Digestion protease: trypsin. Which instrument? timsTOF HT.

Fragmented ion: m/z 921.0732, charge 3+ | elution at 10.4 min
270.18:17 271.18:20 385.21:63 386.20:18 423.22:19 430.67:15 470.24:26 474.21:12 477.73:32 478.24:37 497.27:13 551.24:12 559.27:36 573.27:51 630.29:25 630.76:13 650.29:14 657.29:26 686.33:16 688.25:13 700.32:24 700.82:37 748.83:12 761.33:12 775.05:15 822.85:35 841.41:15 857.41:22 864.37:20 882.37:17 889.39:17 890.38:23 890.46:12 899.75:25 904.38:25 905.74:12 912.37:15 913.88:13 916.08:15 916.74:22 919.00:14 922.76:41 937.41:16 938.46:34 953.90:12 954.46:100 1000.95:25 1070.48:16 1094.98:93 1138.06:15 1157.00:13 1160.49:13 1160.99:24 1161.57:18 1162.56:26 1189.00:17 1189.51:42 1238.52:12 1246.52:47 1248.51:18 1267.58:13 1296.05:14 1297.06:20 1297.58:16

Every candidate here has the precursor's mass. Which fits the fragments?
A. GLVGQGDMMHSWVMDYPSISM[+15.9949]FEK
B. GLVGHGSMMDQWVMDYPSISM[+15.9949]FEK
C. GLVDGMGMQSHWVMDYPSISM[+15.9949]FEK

C fits best.

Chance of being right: 0.99
Fragment matches: y3 (423.22) | y5 (657.29) | y7 (857.41) | y8 (954.46) | y8++ (477.73) | y9++ (559.27) | y16++ (1000.95) | y18++ (1094.98) | y19++ (1160.49) | y20++ (1189.00) | y21++ (1246.52) | y22++ (1296.05) | y22+++ (864.37) | b3 (270.18) | b4 (385.21) | b6 (573.27) | b7 (630.29) | b8 (761.33) | b9 (889.39) | b15++ (822.85) | b16++ (904.38) | y8-CH4SO (890.46) | y20-CH4SO++ (1157.00) | b21-H2O++ (1160.99) | precursor-CH4SO+++ (899.75) | y20++ isotope (1189.51)